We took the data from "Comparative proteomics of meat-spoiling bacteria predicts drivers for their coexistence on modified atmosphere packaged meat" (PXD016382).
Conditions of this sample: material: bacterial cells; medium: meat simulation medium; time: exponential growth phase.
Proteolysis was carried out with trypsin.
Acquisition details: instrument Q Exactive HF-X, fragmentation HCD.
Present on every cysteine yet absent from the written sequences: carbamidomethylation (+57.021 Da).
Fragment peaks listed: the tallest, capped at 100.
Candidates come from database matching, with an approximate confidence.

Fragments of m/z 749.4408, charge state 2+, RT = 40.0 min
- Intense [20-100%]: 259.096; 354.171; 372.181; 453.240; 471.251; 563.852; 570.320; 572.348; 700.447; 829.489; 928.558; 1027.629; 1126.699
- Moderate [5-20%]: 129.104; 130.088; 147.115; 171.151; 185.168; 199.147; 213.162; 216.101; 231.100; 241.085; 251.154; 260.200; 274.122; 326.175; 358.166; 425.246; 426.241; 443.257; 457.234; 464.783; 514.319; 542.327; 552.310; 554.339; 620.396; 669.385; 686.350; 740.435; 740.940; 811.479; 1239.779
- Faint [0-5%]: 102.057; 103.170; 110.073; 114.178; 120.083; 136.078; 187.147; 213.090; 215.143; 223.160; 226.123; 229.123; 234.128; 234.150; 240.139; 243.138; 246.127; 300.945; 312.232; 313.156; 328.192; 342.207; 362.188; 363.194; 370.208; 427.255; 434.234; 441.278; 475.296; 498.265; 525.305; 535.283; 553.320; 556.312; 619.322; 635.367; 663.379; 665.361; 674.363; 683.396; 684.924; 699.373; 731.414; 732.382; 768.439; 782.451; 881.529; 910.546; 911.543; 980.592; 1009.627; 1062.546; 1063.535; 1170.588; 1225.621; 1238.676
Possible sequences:
1. EEIVVVEKPSQLK, probability 99%
Modified residues: none
Elemental formula: C67H116N16O22
Monoisotopic mass: 1496.8450 Da
Precursor mass error: +14.7 ppm
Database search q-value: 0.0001
Annotated peaks:
147.115  y1
260.200  y2
475.296  y4
572.348  y5
700.447  y6
829.489  y7
928.558  y8
464.783  y8^2
1027.629  y9
514.319  y9^2
1126.699  y10
563.852  y10^2
1239.779  y11
620.396  y11^2
684.924  y12^2
259.096  b2
372.181  b3
471.251  b4
570.320  b5
669.385  b6
1238.676  b11
129.104  y1-18
130.088  y1-17
554.339  y5-18
811.479  y7-18
910.546  y8-18
1009.627  y9-18
241.085  b2-18
354.171  b3-18
453.240  b4-18
552.310  b5-18
102.057  a1
231.100  a2
443.257  a4
542.327  a5
740.435  p-18^2
171.151  internal VV-28
185.168  internal IV-28
199.147  internal VV
213.162  internal IV
215.143  internal EI-28
216.101  internal SQ
229.123  internal VE
243.138  internal EI
312.232  internal IVV
313.156  internal PSQ
328.192  internal VVE
342.207  internal EIV
426.241  internal PSQL
441.278  internal EIVV
740.940  p-18^2+i
911.543  y8-18+i